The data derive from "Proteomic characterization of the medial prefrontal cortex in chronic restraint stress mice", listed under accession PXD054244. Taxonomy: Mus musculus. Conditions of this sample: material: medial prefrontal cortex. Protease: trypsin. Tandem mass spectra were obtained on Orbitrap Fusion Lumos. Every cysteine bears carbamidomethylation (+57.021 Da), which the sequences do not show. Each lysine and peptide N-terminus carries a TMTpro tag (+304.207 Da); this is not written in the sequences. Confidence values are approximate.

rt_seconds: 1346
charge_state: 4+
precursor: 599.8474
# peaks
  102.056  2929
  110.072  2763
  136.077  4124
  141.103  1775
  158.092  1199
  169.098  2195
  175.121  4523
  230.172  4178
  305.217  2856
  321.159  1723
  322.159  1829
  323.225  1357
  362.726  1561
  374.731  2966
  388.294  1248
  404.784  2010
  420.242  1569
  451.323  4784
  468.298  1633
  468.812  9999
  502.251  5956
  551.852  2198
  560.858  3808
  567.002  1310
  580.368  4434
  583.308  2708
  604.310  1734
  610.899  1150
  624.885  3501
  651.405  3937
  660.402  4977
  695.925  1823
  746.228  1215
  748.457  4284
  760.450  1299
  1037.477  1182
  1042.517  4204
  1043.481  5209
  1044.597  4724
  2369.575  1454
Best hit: KAQPSQAAEEPAEK
Conf.: 99%
Mods: only the fixed ones
Monoisotopic mass: 2395.3529 Da
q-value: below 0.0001
Source protein: Proteasome subunit alpha type-1 (Psma1, Q9R1P4)
Position in protein: 243-256
Taxon: Mus musculus
Measured neutral mass: 2395.360 Da
Stretches of unproven order: K1-A2, P4-S5
Matched peaks: 468.812 is b3^2+; 660.402 is b7^2+; 451.323 is y1; 580.368 is y2; 748.457 is y4; 651.405 is y3; 560.858 is b5^2+; 624.885 is b6^2+; 374.731 is y4^2+; 102.056 is immonium E; 305.217 is cleaved tag; 551.852 is b5-H2O^2+; 169.098 is PA internal; 404.784 is b2^2+; 695.925 is b8^2+; 141.103 is PA-CO internal; 760.450 is b9^2+